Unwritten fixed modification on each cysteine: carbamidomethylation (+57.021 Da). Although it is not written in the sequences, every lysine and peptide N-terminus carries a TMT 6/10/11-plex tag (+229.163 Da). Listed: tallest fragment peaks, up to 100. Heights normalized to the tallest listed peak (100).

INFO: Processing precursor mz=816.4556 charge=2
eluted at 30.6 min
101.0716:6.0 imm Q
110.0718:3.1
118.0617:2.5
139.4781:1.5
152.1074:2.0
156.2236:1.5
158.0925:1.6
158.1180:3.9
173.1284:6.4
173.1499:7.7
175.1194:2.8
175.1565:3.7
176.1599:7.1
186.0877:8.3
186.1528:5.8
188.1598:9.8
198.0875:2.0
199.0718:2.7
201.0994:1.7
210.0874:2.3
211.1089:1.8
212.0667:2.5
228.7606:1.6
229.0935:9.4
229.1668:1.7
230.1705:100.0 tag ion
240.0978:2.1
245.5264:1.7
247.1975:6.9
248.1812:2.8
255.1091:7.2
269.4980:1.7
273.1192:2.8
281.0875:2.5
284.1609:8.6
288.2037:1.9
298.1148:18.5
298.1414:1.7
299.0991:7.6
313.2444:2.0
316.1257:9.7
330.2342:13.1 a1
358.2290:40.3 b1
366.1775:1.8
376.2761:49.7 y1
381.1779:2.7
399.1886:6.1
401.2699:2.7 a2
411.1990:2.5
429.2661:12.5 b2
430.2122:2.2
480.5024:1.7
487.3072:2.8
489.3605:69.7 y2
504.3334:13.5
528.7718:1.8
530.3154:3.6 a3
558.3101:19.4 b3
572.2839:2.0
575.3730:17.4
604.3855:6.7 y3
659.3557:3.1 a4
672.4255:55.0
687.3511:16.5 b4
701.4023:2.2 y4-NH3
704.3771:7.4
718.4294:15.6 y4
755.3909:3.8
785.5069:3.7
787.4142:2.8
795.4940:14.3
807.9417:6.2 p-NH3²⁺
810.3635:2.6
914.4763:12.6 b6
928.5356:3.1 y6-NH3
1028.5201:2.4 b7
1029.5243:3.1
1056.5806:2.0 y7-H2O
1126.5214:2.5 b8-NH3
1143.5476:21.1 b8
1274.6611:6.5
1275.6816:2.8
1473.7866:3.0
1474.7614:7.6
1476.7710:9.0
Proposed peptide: QAEEQVNDLK
Probability: 99%
Chemical formula: C64[13C]8H120N16[15N]2O24
Calculated monoisotopic mass: 1630.8932 Da
Precursor error: +2.1 ppm
Share of listed intensity explained: 54%
Backbone bonds with an ion: 8 of 9
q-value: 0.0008
From protein: Nucleoprotein TPR (Tpr, F6ZDS4)
Residues: 1017-1026
Order not shown by the fragments: Q5-V6

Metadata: Organism: Mus musculus. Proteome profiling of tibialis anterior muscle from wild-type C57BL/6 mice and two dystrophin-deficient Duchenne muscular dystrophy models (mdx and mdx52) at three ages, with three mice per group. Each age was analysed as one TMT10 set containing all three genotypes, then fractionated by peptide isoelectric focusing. The proteins had been digested by trypsin. For these measurements the instrument was Q Exactive and fragmentation was done by HCD.